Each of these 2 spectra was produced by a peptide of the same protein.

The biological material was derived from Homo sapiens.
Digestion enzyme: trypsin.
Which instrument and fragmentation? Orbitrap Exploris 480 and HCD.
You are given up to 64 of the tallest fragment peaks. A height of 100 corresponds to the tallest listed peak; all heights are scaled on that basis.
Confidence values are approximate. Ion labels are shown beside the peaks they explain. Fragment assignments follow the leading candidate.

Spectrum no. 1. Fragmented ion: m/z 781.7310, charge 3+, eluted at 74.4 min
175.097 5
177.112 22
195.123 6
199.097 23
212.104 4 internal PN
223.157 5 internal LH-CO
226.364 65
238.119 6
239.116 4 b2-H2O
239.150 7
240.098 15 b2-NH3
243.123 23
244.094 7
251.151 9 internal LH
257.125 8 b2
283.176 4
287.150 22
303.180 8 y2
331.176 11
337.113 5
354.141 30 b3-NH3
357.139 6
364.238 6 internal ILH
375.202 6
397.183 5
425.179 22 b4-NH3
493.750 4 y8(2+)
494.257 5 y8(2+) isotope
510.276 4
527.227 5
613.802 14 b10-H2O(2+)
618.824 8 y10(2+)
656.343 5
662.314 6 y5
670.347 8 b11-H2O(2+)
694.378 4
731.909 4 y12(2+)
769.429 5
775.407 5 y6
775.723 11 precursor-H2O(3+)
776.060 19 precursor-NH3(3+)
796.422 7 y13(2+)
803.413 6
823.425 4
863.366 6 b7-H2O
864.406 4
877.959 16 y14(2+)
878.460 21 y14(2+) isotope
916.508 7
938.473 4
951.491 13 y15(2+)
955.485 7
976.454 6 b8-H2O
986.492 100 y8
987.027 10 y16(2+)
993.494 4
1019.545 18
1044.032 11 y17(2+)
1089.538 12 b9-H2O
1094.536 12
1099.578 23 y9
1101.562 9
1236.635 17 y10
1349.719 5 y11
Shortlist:
#1 QQNAFYEILHLPNLTEEQR	0.99

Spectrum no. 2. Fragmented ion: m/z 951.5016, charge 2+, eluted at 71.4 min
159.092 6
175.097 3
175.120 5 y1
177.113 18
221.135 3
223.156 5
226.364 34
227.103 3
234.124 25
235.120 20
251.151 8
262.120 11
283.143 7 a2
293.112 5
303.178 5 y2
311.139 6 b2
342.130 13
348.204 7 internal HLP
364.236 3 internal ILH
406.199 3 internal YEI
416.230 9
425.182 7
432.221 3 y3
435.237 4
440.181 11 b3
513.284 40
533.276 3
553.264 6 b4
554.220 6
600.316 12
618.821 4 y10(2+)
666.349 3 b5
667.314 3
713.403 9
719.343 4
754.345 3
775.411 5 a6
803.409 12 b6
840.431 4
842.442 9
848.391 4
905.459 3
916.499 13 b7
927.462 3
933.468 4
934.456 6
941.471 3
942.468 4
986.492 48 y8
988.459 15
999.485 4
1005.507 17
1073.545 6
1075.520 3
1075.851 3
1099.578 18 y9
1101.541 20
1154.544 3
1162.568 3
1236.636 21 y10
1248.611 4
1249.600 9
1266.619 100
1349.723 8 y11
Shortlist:
#1 FYEILHLPNLTEEQR	0.90

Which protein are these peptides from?
Immunoglobulin G-binding protein A (spa, P38507, Staphylococcus aureus).

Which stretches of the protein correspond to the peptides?
QQNAFYEILHLPNLTEEQR (278-296), FYEILHLPNLTEEQR (282-296).

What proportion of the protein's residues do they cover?
Residue count: 19 covered of 508 total (4%).